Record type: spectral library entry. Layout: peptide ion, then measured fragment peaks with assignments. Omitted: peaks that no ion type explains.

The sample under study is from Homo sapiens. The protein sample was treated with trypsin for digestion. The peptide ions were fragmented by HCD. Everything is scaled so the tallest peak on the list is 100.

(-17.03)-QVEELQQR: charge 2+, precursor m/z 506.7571
175.119 28 y1
183.113 72 a2
211.108 36 b2
241.081 47 internal EE-18
242.149 3 internal LQ
259.093 56 internal EE
264.151 3 y4-17^2
286.151 13 y2-17
303.178 45 y2
312.156 3 a3
340.150 22 b3
413.226 5 y3-18
414.208 23 y3-17
431.236 87 y3
441.198 4 a4
469.192 14 b4
527.298 4 y4-17
544.321 100 y4
655.352 14 y5-18
656.339 7 y5-17
673.363 58 y5
784.396 19 y6-18
802.410 16 y6
Estimated confidence: 0.99

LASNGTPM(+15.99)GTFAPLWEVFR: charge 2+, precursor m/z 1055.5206
175.118 12 y1
185.128 4 b2
322.186 14 y2
368.191 4 b4-18
386.203 6 b4
421.254 16 y3
516.276 8 a6
526.260 50 b6-18
527.249 33 b6-17
544.271 38 b6
550.297 22 y4
621.268 5 internal PM(+15.99)GTFA
736.375 12 y5
770.352 3 b8-18
774.880 4 y13-18^2
783.890 84 y13^2
788.355 6 b8
834.419 7 y14^2
853.912 6 y15-18^2
862.928 4 y15^2
919.943 6 y16^2
928.408 5 b10-18
946.515 79 y7
954.455 7 y17-18^2
954.956 11 y17-17^2
963.460 21 y17^2
1017.550 31 y8
1023.521 15 p-64^2
1046.520 54 p-18^2
1047.016 100 p-17^2
1075.484 5 b11-18
1076.461 5 b11-17
1093.489 5 b11
1146.525 9 b12-18
1147.512 12 b12-17
1265.668 7 y10
1322.685 21 y11
1374.667 4 b14
1502.768 14 y13-64
1566.773 95 y13
Estimated confidence: 0.99